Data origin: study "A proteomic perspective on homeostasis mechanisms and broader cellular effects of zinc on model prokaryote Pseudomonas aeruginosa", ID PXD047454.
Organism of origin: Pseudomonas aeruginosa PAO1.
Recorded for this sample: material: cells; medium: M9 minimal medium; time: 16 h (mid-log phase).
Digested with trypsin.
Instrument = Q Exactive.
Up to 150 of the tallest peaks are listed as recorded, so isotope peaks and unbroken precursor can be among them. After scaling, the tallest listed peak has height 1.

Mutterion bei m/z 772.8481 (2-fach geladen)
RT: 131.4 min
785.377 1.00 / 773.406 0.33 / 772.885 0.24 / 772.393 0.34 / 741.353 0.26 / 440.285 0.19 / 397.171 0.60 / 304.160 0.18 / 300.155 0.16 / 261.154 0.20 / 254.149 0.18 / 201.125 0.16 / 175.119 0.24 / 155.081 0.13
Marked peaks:
- 261.15: y2
- 785.38: y6
- 397.17: b4
- 155.08: a2
- 254.15: a3
Proposed sequence: (pyro)-QAVDFTDPYYTNK [90%]
Modifications: cyclisation to pyroglutamate on the N-terminus; Theoretical neutral mass: 1543.6831 Da; Mass error: -0.9 ppm; Matched intensity: 50%; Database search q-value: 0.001; Protein: Amino acid (Lysine/arginine/ornithine/histidine/octopine) ABC transporter periplasmic binding protein (PA5153, Q9HU31); Protein's organism: Pseudomonas aeruginosa; Order not fixed by the main ion series: Q1-D4, F5-D7, P8-T11, N12-K13